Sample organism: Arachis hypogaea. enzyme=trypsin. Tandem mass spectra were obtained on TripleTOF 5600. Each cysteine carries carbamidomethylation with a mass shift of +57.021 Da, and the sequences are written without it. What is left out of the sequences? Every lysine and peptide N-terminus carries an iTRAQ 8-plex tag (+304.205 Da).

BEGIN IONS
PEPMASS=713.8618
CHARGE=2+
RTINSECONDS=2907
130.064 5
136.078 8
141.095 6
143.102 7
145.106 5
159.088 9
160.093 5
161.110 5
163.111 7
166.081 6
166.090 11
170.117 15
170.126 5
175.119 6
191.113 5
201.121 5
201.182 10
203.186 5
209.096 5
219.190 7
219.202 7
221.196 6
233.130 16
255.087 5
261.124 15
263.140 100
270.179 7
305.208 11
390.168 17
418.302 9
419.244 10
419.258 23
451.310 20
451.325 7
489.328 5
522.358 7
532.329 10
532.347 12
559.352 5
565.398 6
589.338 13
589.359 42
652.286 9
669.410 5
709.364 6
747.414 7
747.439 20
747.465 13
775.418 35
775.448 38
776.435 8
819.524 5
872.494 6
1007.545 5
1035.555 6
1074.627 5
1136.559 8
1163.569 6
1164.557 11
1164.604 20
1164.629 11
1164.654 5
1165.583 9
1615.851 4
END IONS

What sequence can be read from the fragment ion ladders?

For the precursor at m/z 713.8618 in charge state 2+, the neutral mass is 1425.709 Da.

b-ion series, N-terminus onward, starting at 1.007 (a proton):
b1 419.258: +418.251 = N with the terminal +304.21
b2 532.347: +113.089 = L/I
b3 589.359: +57.012 = G
b4 775.448: +186.089 = W
b5 872.494: +97.046 = P
b6 1035.555: +163.061 = Y
b7 1164.604: +129.049 = E
MH+ less water exceeds the last b ion by 244.10, corresponding to a gap that fits F + P, or M(+15.99) + P (order open)

Putting the steps together: NLGWPYE[gap 244.10]. This is not a full sequence. L stands for leucine or isoleucine, which have the same mass.

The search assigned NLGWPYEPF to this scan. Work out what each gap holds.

PF weighs 244.121, for the gap of 244.10.
Calculated mass 1425.724 Da; observed 1425.709 Da.

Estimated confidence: 0.99
Peak annotations:
mz,ion
263.140,y2
589.359,b3
775.448,b4
419.258,b1
1164.604,b7
390.168,internal PYE
532.347,b2
652.286,y5
136.078,immonium Y
1035.555,b6
872.494,b5